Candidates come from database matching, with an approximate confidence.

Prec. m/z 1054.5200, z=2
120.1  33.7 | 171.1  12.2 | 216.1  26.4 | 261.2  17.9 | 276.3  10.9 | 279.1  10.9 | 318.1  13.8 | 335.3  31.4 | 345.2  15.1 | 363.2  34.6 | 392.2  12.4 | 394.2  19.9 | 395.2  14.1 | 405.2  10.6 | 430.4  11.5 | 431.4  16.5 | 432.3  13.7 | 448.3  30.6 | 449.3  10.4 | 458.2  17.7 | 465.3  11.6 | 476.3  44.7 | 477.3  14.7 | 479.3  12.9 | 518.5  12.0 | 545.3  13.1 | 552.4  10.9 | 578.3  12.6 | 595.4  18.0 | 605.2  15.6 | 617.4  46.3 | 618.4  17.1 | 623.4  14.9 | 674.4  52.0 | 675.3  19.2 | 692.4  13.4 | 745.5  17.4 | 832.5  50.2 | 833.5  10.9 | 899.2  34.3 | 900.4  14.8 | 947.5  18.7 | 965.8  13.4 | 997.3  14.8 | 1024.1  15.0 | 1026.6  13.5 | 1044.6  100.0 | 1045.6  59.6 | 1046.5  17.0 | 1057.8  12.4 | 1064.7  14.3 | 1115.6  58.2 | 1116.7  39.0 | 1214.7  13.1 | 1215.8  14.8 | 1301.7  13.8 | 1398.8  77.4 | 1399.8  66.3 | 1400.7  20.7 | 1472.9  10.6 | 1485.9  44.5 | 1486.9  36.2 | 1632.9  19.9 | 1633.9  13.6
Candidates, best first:
#1 SGAFLFSPSVAPDSAGPGASTGK, probability 0.98
Mass error: +1.5 ppm
Share of listed intensity explained: 67%
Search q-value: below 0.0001
Source protein: Nucleoporin FG repeat region protein (TGME49_313430, S8EXW7)
Protein's organism: Toxoplasma gondii
Measured neutral mass: 2107.025 Da
Interpreted peaks:
120.1  33.7 Imm-F | 171.1  12.2 n/a | 216.1  26.4 b3 | 261.2  17.9 n/a | 276.3  10.9 n/a | 279.1  10.9 n/a | 318.1  13.8 n/a | 335.3  31.4 a4 | 345.2  15.1 b4-H2O | 363.2  34.6 b4 | 392.2  12.4 y4 | 394.2  19.9 n/a | 395.2  14.1 n/a | 405.2  10.6 n/a | 430.4  11.5 n/a | 431.4  16.5 n/a | 432.3  13.7 n/a | 448.3  30.6 n/a | 449.3  10.4 n/a | 458.2  17.7 b5-H2O | 465.3  11.6 y11-H2O²⁺ | 476.3  44.7 b5 | 477.3  14.7 b5 13C | 479.3  12.9 n/a | 518.5  12.0 n/a | 545.3  13.1 n/a | 552.4  10.9 n/a | 578.3  12.6 n/a | 595.4  18.0 a6 | 605.2  15.6 n/a | 617.4  46.3 y7 | 618.4  17.1 y7 13C | 623.4  14.9 b6 | 674.4  52.0 y8 | 675.3  19.2 y8 13C | 692.4  13.4 b7-H2O | 745.5  17.4 y9 | 832.5  50.2 y10 | 833.5  10.9 y10 13C | 899.2  34.3 n/a | 900.4  14.8 n/a | 947.5  18.7 y11 | 965.8  13.4 n/a | 997.3  14.8 n/a | 1024.1  15.0 n/a | 1026.6  13.5 y12-H2O | 1044.6  100.0 y12 | 1045.6  59.6 n/a | 1046.5  17.0 n/a | 1057.8  12.4 n/a | 1064.7  14.3 b11 | 1115.6  58.2 y13 | 1116.7  39.0 y13 13C | 1214.7  13.1 y14 | 1215.8  14.8 n/a | 1301.7  13.8 y15 | 1398.8  77.4 y16 | 1399.8  66.3 y16 13C | 1400.7  20.7 n/a | 1472.9  10.6 n/a | 1485.9  44.5 y17 | 1486.9  36.2 y17 13C | 1632.9  19.9 y18 | 1633.9  13.6 y18 13C

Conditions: The sample originates from Toxoplasma gondii. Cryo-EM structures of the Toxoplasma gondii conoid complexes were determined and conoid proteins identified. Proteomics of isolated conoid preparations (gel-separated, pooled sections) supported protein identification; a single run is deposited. Digest: trypsin. Source instrument: Orbitrap Eclipse. MS2 resolution: low (0.5 m/z tolerance).